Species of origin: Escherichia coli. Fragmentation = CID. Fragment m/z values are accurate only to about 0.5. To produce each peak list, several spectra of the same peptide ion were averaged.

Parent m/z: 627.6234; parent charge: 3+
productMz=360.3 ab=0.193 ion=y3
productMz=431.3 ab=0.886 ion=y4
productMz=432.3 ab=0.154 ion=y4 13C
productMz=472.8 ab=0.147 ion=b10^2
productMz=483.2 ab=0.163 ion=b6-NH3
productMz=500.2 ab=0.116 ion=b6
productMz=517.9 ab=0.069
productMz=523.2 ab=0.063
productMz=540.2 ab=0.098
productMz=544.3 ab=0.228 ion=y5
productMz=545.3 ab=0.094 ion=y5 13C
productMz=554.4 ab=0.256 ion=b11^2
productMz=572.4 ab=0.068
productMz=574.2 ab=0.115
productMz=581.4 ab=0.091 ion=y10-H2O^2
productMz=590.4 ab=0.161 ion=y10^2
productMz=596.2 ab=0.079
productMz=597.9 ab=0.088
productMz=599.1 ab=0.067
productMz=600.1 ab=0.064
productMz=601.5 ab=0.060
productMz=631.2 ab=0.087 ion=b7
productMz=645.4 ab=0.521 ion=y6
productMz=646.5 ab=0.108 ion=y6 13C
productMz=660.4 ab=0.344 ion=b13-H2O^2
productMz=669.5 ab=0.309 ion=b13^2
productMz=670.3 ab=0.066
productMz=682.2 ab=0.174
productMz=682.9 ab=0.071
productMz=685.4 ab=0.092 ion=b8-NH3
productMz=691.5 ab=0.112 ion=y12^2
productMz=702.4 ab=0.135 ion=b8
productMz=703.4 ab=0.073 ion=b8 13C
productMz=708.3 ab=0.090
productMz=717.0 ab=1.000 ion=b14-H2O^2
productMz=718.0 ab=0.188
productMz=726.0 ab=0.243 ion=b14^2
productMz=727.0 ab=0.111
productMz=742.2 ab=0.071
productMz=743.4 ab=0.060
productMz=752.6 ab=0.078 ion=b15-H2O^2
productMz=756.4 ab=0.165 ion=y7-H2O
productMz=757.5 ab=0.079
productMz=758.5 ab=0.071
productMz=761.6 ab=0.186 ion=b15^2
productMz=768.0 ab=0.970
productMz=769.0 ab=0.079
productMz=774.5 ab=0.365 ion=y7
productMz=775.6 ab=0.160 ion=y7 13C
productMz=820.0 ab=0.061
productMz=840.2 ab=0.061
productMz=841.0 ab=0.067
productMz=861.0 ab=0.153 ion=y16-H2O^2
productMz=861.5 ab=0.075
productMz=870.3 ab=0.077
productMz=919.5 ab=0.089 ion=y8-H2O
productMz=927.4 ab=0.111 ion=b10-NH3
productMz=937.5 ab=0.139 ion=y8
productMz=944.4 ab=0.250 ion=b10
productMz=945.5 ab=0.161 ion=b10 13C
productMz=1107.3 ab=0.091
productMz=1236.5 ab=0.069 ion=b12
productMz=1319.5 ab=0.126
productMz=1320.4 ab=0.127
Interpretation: AAGDNAMANQYETLANAR, probability 99%
Mods: none
Molecular formula: C76H121N25O29S
Calculated monoisotopic mass: 1879.8483 Da
Intensity explained: 68%
Bond coverage: 9 of 17
Taxon: Escherichia coli
Order not fixed by the main ion series: A1-A6, N9-Q10, N16-R18